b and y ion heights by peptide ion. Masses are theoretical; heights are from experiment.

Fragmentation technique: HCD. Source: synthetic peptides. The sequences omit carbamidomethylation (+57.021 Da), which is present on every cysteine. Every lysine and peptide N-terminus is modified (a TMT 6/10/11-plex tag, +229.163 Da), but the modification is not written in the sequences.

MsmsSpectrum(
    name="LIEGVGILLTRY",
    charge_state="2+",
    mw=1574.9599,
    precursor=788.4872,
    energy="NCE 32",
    data={1238.792: (4, "b10"), 1233.720: (59, "y11"), 1137.745: (12, "b9"), 1120.636: (43, "y10"), 1024.660: (28, "b8"), 991.594: (44, "y9"), 934.572: (6, "y8"), 911.576: (40, "b7"), 835.504: (24, "y7"), 798.492: (40, "b6"), 778.482: (4, "y6"), 741.471: (26, "b5"), 697.950: (69, "b11²⁺"), 665.398: (10, "y5"), 642.402: (19, "b4"), 585.381: (54, "b3"), 552.314: (8, "y4"), 456.338: (49, "b2"), 439.230: (9, "y3"), 343.254: (100, "b1"), 338.182: (6, "y2")}
)

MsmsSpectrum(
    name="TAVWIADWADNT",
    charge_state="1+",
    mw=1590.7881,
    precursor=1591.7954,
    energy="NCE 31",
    data={1472.737: (6, "b11"), 1358.694: (14, "b10"), 1243.667: (11, "b9"), 1172.630: (17, "b8"), 986.551: (100, "b7"), 871.524: (30, "b6"), 800.487: (64, "b5"), 687.403: (90, "b4"), 501.323: (84, "b3"), 402.255: (40, "b2"), 331.218: (11, "b1")}
)

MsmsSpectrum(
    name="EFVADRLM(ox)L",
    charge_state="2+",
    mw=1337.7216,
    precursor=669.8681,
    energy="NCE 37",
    data={980.523: (13, "y8"), 833.455: (7, "y7"), 791.414: (89, "b5"), 734.387: (11, "y6"), 676.387: (51, "b4"), 605.350: (78, "b3"), 604.321: (24, "b8²⁺"), 548.323: (27, "y4"), 530.803: (21, "b7²⁺"), 506.281: (50, "b2"), 474.261: (100, "b6²⁺"), 392.221: (3, "y3"), 359.213: (92, "b1"), 279.137: (22, "y2"), 132.102: (8, "y1")}
)